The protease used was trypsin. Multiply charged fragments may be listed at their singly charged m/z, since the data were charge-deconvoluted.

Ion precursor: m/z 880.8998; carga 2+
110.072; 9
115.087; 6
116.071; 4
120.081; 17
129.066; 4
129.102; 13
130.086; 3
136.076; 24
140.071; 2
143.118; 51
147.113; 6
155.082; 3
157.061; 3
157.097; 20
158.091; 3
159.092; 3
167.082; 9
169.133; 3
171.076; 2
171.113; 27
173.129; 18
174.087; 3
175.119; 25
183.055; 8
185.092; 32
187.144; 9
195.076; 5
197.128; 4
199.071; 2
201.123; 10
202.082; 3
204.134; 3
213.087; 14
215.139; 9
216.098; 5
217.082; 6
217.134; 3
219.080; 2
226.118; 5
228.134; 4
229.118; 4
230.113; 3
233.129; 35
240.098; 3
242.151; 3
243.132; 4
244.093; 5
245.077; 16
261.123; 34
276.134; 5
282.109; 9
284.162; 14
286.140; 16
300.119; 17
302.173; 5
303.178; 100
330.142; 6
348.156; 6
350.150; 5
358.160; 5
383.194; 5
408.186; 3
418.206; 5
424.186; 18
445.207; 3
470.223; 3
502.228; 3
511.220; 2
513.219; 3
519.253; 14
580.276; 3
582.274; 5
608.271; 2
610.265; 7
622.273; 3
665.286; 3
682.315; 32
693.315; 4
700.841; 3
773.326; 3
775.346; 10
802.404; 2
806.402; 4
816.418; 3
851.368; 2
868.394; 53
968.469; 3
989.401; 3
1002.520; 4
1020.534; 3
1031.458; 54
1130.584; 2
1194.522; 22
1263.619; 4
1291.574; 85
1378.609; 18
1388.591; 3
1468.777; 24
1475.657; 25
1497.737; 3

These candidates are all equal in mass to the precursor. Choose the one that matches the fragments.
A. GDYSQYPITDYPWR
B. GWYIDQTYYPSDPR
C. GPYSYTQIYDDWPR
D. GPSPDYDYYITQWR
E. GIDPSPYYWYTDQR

Option E. b and y ions matched to peaks: 1 for A, 1 for B, 3 for C, 2 for D and 15 for E.

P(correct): 0.99
Fragment annotation:
175.119  y1
303.178  y2
418.206  y3
519.253  y4
682.315  y5
868.394  y6
1031.458  y7
1194.522  y8
1291.574  y9
1378.609  y10
1475.657  y11
171.113  b2
286.140  b3
383.194  b4
470.223  b5
158.091  y1-NH3
502.228  y4-NH3
665.286  y5-NH3
851.368  y6-NH3
143.118  a2
157.097  int PS-CO
167.082  int PS-H2O
185.092  int PS
199.071  int TD-H2O
201.123  int ID-CO
213.087  int DP
216.098  int DQ-CO
217.082  int TD
229.118  int ID
233.129  int PY-CO
244.093  int DQ
261.123  int PY
282.109  int DPS-H2O
300.119  int DPS
330.142  int SPY-H2O
348.156  int SPY
350.150  int YW
424.186  int PYY
445.207  int PSPY
511.220  int SPYY
608.271  int PSPYY
610.265  int PYYW
773.326  int PYYWY
136.076  immonium Y
159.092  immonium W